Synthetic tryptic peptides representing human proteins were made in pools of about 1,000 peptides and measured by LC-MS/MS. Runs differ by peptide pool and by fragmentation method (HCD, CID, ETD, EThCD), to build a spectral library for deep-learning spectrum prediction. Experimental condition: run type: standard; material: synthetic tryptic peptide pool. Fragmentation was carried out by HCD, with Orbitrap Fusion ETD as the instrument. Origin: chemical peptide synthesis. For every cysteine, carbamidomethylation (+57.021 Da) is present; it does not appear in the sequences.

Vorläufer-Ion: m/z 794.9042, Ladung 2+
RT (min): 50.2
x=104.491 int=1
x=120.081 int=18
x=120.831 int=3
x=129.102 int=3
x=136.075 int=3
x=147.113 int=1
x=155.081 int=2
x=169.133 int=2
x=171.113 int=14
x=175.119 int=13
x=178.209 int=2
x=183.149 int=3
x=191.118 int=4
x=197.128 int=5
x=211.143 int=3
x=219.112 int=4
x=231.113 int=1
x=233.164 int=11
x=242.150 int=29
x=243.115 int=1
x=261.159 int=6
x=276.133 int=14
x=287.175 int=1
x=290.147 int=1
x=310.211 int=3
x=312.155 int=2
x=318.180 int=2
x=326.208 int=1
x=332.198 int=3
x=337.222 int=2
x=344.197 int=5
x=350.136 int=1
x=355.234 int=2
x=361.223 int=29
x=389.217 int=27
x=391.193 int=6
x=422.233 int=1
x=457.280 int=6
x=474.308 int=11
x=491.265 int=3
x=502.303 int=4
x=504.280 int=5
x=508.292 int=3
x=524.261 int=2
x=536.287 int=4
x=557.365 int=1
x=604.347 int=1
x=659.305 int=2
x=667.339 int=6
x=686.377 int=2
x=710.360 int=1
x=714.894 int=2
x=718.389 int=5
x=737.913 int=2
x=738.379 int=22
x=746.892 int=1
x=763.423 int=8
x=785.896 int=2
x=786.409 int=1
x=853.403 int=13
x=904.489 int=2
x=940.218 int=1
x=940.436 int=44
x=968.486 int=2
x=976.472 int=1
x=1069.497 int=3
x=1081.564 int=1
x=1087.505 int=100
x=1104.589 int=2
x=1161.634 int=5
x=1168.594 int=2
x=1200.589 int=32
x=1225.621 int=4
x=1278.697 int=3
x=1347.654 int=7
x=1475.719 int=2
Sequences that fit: {"LGAFIFSDAYLTDR": "99%"}
Intensity explained: 80%
Neutral mass: 1587.794 Da
Cleavage: one end was not made by the enzyme
Residues whose order the peaks leave open: none
Ion assignments: [(175.119, "y1"), (290.147, "y2"), (391.193, "y3"), (504.280, "y4"), (667.339, "y5"), (738.379, "y6"), (853.403, "y7"), (940.436, "y8"), (1087.505, "y9"), (1200.589, "y10"), (1347.654, "y11"), (1475.719, "y13"), (171.113, "b2"), (242.150, "b3"), (389.217, "b4"), (502.303, "b5"), (1069.497, "y9-H2O"), (718.389, "b7-H2O"), (361.223, "a4"), (474.308, "a5"), (785.896, "p-H2O++"), (191.118, "internal AF-CO"), (219.112, "internal AF"), (233.164, "internal FI-CO"), (261.159, "internal FI"), (276.133, "internal GAF"), (332.198, "internal AFI"), (350.136, "internal FSD"), (120.081, "imm. F"), (136.075, "imm. Y"), (786.409, "p-H2O++ isotope")]